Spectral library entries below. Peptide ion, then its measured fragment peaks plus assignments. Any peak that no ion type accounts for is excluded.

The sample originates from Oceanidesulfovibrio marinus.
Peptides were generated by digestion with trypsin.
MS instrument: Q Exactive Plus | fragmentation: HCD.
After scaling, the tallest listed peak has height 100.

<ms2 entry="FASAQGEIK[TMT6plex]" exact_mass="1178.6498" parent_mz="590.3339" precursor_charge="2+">
<mz_array>376.275 675.423 230.170 489.359 120.081 219.112 191.118 159.076 288.134 803.482 306.144 618.402 101.071 393.239 359.171 786.451 200.102 961.554 874.517 287.134 785.469 402.245 377.181 358.171 269.124</mz_array>
<intensity_array>100 86 58 45 44 34 23 22 22 21 19 17 15 14 13 12 10 9 8 8 5 5 5 4 4</intensity_array>
<annotation>"y1" "y4" "cleaved tag" "y2" "imm. F" "b2" "a2" "int(AS)" "b3-18" "y5" "b3" "y3" "imm. Q" "y5-18(2+)" "b4-18" "y5-17" "int(AQ)" "y7" "y6" "int(SAQ)" "y5-18" "y5(2+)" "b4" "int(ASAQ)" "int(SAQ-18)"</annotation>
</ms2>
P(correct): 99%

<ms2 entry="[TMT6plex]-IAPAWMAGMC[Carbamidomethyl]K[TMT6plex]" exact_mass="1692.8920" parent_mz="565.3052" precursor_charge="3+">
<mz_array>536.306 768.461 104.053 582.381 159.092 724.368 376.275 414.291 795.406 230.170 268.657 740.466 667.347 343.254 260.106 899.501 334.176 133.043 1027.561 161.074 203.085 926.445 175.090 554.389 315.259 355.176 970.538 189.069 362.688 260.143 398.207 511.345</mz_array>
<intensity_array>100 94 89 84 76 54 49 32 31 22 20 19 18 12 11 9 9 9 9 9 6 5 5 5 4 4 4 4 3 3 3 2</intensity_array>
<annotation>"y2" "b5" "imm. M" "b4" "imm. W" "y4" "y1" "b2" "y5" "cleaved tag" "y2(2+)" "a5" "y3" "b1" "int(MAG)" "b6" "y3(2+)" "imm. C(cam)" "b8" "int(GM-28)" "int(MA)" "y6" "int(MA-28)" "a4" "a1" "int(PAW)" "b7" "int(GM)" "y4(2+)" "y2-17(2+)" "y5(2+)" "b3"</annotation>
</ms2>
P(correct): 99%